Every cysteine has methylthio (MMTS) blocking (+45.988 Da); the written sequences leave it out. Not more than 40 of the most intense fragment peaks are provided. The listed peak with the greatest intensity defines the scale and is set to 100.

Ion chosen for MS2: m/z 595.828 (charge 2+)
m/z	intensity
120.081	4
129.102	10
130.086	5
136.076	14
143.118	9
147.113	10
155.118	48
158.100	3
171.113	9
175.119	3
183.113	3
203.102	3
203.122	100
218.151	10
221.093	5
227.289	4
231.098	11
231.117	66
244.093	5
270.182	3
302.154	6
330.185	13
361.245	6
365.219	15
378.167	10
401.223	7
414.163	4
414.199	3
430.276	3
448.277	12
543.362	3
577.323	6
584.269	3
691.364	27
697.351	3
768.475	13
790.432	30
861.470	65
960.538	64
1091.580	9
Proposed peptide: VMVAVNESTLK (confident)
Mods: none
Elemental formula: C51H91N13O17S
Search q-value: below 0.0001
Precursor neutral mass: 1189.641 Da
Residues whose order the peaks leave open: T9-L10
Fragment assignments: 129.102 [y1-H2O] | 130.086 [y1-NH3] | 143.118 [internal VA-CO] | 147.113 [y1] | 171.113 [internal VA] | 203.122 [a2] | 231.117 [b2] | 244.093 [internal NE] | 270.182 [internal VAV] | 302.154 [internal MVA] | 330.185 [b3] | 361.245 [y3] | 401.223 [b4] | 414.199 [internal AVNE] | 448.277 [y4] | 577.323 [y5] | 691.364 [y6] | 790.432 [y7] | 861.470 [y8] | 960.538 [y9] | 1091.580 [y10]

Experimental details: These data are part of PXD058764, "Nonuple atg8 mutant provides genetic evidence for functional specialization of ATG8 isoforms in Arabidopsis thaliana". The sample material stems from Arabidopsis thaliana. Digestion protease: trypsin. Setup: Orbitrap Exploris 480, HCD.